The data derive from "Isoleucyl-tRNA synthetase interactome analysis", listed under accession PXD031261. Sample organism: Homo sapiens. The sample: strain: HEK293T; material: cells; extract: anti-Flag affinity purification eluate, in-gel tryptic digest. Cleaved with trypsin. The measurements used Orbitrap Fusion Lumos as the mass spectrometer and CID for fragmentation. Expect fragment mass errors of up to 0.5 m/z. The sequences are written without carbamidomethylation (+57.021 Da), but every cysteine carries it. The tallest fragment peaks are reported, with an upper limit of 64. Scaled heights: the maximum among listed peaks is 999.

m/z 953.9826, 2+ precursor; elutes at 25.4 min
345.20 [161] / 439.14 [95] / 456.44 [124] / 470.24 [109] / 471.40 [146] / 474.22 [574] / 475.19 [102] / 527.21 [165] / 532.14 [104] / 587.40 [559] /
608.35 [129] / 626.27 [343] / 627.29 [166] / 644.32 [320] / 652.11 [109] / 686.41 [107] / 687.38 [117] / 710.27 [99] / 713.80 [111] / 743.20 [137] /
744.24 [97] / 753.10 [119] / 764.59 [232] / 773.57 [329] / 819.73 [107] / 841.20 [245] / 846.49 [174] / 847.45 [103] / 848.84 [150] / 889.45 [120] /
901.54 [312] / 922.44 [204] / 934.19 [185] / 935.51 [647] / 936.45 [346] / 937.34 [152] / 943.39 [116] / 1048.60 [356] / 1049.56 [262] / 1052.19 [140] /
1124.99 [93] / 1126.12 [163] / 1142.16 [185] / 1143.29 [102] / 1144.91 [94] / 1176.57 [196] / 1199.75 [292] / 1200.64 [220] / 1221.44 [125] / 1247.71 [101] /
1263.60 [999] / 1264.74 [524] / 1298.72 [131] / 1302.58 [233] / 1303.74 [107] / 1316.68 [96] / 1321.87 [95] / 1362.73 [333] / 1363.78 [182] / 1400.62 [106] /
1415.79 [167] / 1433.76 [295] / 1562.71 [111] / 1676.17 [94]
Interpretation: (+27.99)-KTESAVSQM(+15.99)QSVIELGR (prob. 0.65) / K(+27.99)TESAVSQM(+15.99)QSVIELGR (prob. 0.20) / none of these (prob. 0.15)
Precursor neutral mass: 1905.951 Da
Assigned peaks under the best match: 345.20 y3, 474.22 b4 or y4, 527.21 b5-H2O, 587.40 y5, 626.27 b6-H2O, 644.32 b6, 686.41 y6, 773.57 y7, 901.54 y8, 1048.60 y9, 1049.56 y9 M+1, 1176.57 y10, 1221.44 b11, 1263.60 y11, 1264.74 y11 M+1, 1302.58 b12-H2O, 1303.74 b12-H2O M+1, 1362.73 y12, 1363.78 y12 M+1, 1415.79 y13-H2O or b13-H2O, 1433.76 y13 or b13, 1562.71 b14